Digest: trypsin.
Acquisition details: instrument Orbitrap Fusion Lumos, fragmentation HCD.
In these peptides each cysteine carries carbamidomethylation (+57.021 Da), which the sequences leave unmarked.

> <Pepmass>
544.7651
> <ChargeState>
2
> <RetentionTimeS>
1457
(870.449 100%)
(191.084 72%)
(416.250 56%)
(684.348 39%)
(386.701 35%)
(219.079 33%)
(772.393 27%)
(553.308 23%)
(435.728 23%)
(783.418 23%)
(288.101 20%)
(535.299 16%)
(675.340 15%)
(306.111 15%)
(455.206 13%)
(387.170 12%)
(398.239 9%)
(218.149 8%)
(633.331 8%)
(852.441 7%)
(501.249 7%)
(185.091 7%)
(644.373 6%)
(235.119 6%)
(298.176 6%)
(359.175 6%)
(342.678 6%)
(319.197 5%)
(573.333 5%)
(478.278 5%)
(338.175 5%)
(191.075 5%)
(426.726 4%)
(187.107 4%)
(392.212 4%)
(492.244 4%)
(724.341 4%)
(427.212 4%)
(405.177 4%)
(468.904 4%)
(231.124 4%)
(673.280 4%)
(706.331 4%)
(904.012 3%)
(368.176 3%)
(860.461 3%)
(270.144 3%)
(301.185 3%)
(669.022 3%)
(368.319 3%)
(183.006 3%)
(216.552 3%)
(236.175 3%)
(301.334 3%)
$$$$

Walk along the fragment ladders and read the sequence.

The neutral mass calculated from the precursor m/z 544.7651 and charge 2+ is 1087.516 Da.

The y ladder begins at 19.018 (water plus a proton) and is read from the C-terminus:
y2 218.149: +199.131 = a gap that may be A + K (this step gives no order)
y3 319.197: +101.048 = T
y4 416.250: +97.053 = P
y5 553.308: +137.058 = H
y6 684.348: +131.040 = M
y7 783.418: +99.070 = V
y8 870.449: +87.031 = S
Intact peptide (MH+) less the final y ion: 218.07 = a gap that may be A + M(+15.99), or M + S (this step gives no order)

We read the b series from the N-terminus, starting from a proton (1.007):
b2 219.079: +218.072 = a gap that may be A + M(+15.99), or M + S (this step gives no order)
b3 306.111: +87.032 = S
b4 405.177: +99.066 = V
b6 673.280: +268.103 = a gap that may be H + M (this step gives no order)

These steps get as far as {218.072}SVMHPT{199.131}, leaving the gaps open.

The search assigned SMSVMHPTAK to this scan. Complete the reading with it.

- SM: calculated 218.073, observed 218.072
- AK: calculated 199.132, observed 199.131
Whole peptide: calculated 1087.515 Da, measured 1087.516.

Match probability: 0.99
Marked peaks:
m/z 187.11: internal SV
m/z 191.08: a2
m/z 218.15: y2
m/z 219.08: b2
m/z 235.12: internal HP
m/z 270.14: internal PTA
m/z 288.10: b3-H2O
m/z 301.19: y3-H2O
m/z 306.11: b3
m/z 319.20: y3
m/z 342.68: y6^2
m/z 368.18: internal VMH
m/z 387.17: b4-H2O
m/z 392.21: y7^2
m/z 398.24: y4-H2O
m/z 405.18: b4
m/z 416.25: y4
m/z 426.73: y8-H2O^2
m/z 427.21: y8-NH3^2
m/z 435.73: y8^2
m/z 455.21: internal SVMH
m/z 492.24: y9-H2O^2
m/z 501.25: y9^2
m/z 535.30: y5-H2O
m/z 553.31: y5
m/z 673.28: b6
m/z 684.35: y6
m/z 783.42: y7
m/z 852.44: y8-H2O
m/z 870.45: y8